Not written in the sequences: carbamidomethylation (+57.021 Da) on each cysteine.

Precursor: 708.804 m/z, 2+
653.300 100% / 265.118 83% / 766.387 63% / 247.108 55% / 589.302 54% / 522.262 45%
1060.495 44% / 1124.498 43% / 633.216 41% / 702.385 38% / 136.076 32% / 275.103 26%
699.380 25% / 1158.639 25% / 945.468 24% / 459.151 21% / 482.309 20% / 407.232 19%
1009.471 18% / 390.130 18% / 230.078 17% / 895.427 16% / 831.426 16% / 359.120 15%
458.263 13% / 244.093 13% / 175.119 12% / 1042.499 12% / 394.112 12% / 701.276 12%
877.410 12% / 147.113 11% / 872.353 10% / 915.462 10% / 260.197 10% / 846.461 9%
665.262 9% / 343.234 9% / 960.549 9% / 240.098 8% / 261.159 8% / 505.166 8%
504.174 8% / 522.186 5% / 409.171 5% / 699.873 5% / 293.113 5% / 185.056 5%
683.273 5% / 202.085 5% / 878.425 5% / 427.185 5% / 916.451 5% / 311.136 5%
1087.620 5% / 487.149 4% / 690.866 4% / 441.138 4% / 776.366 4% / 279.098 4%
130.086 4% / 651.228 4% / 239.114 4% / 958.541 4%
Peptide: EYDNEIMDM[+15.9949]LK, 99%
Modified residues: oxidation on M9; Formula: C59H93N13O23S2; Intensity explained: 71%; Bond coverage: 9 of 10; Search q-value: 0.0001; Precursor neutral mass: 1415.593 Da; Residues whose order the peaks leave open: E1-Y2
Identified fragments:
- 147.11: y1
- 260.20: y2
- 407.23: y3
- 522.26: y4
- 653.30: y5
- 766.39: y6
- 895.43: y7
- 1009.47: y8
- 1124.50: y9
- 293.11: b2
- 522.19: b4
- 651.23: b5
- 130.09: y1-NH3
- 343.23: y3-CH4SO
- 458.26: y4-CH4SO
- 589.30: y5-CH4SO
- 702.39: y6-CH4SO
- 831.43: y7-CH4SO
- 877.41: y7-H2O
- 945.47: y8-CH4SO
- 1060.50: y9-CH4SO
- 275.10: b2-H2O
- 390.13: b3-H2O
- 504.17: b4-H2O
- 633.22: b5-H2O
- 265.12: a2
- 230.08: DN internal
- 244.09: NE internal
- 279.10: YD internal
- 359.12: DNE internal
- 394.11: MDM[+15.9949] internal
- 136.08: Y immonium

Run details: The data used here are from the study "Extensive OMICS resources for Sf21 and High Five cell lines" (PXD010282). Species listed for the study: Spodoptera frugiperda and Trichoplusia ni. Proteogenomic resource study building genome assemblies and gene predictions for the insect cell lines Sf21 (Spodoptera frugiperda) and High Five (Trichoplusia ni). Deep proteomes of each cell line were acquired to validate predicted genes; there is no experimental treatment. The sample: strain: High Five; material: cells; extract: tryptic peptides, high pH reversed-phase prefractionated; method: MaxQuant Andromeda peak list, HCD FTMS. Cleavage enzyme: trypsin. The software merged each recognised isotope cluster into one peak at charge 1.